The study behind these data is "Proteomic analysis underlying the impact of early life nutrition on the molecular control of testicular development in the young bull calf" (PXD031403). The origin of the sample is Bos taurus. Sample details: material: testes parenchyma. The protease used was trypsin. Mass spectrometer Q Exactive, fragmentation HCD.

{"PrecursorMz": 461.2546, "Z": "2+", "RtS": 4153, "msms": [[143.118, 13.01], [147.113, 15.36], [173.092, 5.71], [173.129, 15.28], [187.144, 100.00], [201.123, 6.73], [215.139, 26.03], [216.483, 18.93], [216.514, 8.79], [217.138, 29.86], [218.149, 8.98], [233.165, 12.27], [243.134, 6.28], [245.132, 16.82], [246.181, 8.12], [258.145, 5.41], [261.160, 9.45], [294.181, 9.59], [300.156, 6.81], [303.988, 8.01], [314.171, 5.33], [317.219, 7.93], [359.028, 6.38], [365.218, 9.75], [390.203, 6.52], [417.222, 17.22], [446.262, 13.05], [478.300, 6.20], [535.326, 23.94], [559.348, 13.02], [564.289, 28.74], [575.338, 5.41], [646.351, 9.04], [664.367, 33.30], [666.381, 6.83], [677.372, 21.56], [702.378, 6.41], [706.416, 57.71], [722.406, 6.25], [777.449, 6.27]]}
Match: SGLEGLFAK
Posterior probability: 0.99
Close rivals: -
Elemental formula: C42H68N10O13; Monoisotopic mass: 920.4967 Da; Error: -2.3 ppm; Explained intensity: 21%; Source protein: Nuclear pore complex protein Nup153 (ranbp2, Q9TSZ8); Protein's organism: Bos taurus; Neutral mass: 920.495 Da; Residues the ladder does not order: S1-G2
What each peak is: 147.11 y1+; 201.12 y2-NH3+; 218.15 y2+; 258.15 b3+; 300.16 internal GLE; 365.22 y3+; 478.30 y4+; 535.33 y5+; 646.35 y6-H2O+; 664.37 y6+; 777.45 y7+
Looks chimeric with: TLFLEAVK, 2+, precursor 460.78. Ions: 215.14 b2+; 246.18 y2+; 317.22 y3+; 446.26 y4+; 559.35 y5+; 706.42 y6+